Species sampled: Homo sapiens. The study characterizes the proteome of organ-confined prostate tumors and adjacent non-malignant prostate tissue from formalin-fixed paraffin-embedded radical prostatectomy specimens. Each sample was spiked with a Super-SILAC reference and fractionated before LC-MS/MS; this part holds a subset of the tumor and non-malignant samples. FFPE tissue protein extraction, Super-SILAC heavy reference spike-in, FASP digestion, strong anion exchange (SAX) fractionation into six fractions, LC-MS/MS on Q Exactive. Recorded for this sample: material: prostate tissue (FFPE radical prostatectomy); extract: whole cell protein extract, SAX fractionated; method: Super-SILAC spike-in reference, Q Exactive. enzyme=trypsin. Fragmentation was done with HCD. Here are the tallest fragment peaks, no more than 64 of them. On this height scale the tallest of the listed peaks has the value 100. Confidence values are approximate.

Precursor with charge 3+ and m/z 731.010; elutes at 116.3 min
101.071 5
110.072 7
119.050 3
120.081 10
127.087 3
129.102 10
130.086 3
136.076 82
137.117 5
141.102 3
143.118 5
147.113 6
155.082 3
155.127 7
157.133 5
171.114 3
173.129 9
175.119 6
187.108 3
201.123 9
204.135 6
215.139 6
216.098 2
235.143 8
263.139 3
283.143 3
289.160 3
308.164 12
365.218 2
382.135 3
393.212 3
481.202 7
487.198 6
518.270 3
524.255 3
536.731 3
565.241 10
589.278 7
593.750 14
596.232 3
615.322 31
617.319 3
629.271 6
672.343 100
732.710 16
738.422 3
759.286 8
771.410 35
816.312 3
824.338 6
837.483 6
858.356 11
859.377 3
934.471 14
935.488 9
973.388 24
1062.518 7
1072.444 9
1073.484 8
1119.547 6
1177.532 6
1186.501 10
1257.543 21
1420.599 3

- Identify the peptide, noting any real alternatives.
  N(deam)EHVDYVDVGGAYVGPTQNR
Chance of being right: 99%

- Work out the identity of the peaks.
  - immonium Q, 101.071
- immonium H, 110.072
- int GP-CO, 127.087
- immonium Y, 136.076
- int GP, 155.082
- y1, 175.119
- int YV-CO, 235.143
- int YV, 263.139
- y2, 289.160
- y5++, 308.164
- b3, 382.135
- b4, 481.202
- b8++, 487.198
- y4, 518.270
- b9++, 536.731
- b10++, 565.241
- b11++, 593.750
- b5, 596.232
- y5, 615.322
- b12++, 629.271
- y6, 672.343
- b6, 759.286
- y7, 771.410
- b7, 858.356
- y8, 934.471
- b8, 973.388
- y10, 1062.518
- b9, 1072.444
- y11, 1119.547
- b11, 1186.501
- b12, 1257.543
- b13, 1420.599

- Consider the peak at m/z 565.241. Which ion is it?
  At m/z 565.241: b10++, corresponding to the first 10 residues (NEHVDYVDVG), charge 2+.

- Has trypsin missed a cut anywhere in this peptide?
  There are none.

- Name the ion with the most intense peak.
  You are looking at y6 at m/z 672.343, which corresponds to the last 6 residues (GPTQNR), charge 1+.